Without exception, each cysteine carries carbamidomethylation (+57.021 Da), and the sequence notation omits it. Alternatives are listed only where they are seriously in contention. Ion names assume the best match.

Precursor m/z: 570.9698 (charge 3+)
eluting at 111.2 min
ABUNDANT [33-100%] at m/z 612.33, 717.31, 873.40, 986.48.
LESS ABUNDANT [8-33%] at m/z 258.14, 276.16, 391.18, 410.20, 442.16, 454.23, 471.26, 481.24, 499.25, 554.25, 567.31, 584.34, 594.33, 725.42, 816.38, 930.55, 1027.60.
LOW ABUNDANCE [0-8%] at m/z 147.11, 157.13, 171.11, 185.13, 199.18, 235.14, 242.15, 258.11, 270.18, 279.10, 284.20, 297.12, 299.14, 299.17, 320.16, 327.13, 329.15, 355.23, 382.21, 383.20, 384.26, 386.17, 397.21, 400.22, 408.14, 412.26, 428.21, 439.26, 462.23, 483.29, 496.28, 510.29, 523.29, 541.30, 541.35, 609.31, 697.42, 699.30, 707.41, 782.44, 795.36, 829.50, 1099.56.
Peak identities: 147.11: y1, 276.16: y2, 391.18: y3, 554.25: y4, 717.31: y5, 816.38: y6, 873.40: y7, 986.48: y8, 1099.56: y9, 185.13: b2, 499.25: b6, 612.33: b7, 725.42: b8, 258.14: y2-H2O, 699.30: y5-H2O, 481.24: b6-H2O, 594.33: b7-H2O, 707.41: b8-H2O, 157.13: a2, 471.26: a6, 584.34: a7, 697.42: a8, 171.11: GL internal, 242.15: AGL internal, 258.11: AEG internal, 270.18: LGV internal, 279.10: YD internal, 284.20: GLI internal, 299.14: YY-CO internal, 299.17: GAGL internal, 320.16: GVY internal, 327.13: YY internal, 329.15: AEGA internal, 355.23: AGLI internal, 408.14: YDE internal, 442.16: YYD internal
Call: IAEGAGLILGVYYDEK
Estimated confidence: 98%
Mods: none
Chemical formula: C79H123N17O25
Bonds covered: 11 of 15
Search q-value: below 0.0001
Source protein: Cytosol aminopeptidase (g.25466, A0A1B6F785)
Position in protein: 52-67

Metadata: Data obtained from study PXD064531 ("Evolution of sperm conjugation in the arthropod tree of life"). Recorded for this sample: organism: Cuerna striata; material: spermatostyles (pooled from several males); extract: SDS-PAGE gel slice, in-gel tryptic digest; fraction: gel slice 3. The proteins underwent trypsin digestion. Instrument used: Orbitrap Fusion Lumos.